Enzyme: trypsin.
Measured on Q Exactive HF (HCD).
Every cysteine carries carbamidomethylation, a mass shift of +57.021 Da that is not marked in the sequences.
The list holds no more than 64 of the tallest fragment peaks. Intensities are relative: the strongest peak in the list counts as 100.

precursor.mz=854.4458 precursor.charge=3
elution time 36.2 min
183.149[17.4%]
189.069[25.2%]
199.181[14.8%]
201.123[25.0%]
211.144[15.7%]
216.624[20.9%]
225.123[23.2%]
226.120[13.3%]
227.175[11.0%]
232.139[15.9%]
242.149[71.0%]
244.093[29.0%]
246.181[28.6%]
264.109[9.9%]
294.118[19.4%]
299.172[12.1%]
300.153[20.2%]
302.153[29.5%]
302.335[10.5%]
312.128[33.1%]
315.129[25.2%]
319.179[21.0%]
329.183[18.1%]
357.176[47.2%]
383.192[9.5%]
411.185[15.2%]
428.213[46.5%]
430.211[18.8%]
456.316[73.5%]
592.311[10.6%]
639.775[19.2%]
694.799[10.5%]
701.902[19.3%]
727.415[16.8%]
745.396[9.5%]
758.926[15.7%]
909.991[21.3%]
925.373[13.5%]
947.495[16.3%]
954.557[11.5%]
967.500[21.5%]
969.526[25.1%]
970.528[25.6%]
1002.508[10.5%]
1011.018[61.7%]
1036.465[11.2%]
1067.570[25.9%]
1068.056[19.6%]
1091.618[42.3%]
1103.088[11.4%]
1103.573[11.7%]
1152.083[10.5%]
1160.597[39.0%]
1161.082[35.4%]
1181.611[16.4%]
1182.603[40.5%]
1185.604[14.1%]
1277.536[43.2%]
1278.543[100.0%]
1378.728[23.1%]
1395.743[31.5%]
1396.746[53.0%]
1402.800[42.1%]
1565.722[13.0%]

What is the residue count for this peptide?
Residues: 23.

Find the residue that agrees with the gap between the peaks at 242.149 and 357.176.
Gap: 115.027 | Match: aspartate (D) | Residue mass: 115.027

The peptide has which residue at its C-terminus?
Lysine (K).

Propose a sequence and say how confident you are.
1) IQDALSDSSQNPTIHQQLEPIVK (confidence 0.99)

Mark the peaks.
y2 (246.181), y4 (456.316), y8 (954.557), y9 (1091.618), y12 (1402.800), y12²⁺ (701.902), y13²⁺ (758.926), y16²⁺ (909.991), y17²⁺ (967.500), y18²⁺ (1011.018), y21²⁺ (1160.597), b2 (242.149), b3 (357.176), b4 (428.213), y18-NH3²⁺ (1002.508), y21-NH3²⁺ (1152.083), b2-NH3 (225.123), b4-NH3 (411.185), a3 (329.183), internal-PI-CO (183.149), internal-LS (201.123), internal-PI (211.144), internal-QD (244.093), internal-DAL (300.153), internal-QDA (315.129)

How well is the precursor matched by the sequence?
The error is +0.9 ppm, given a calculated m/z of 854.4450.

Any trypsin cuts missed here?
No missed sites.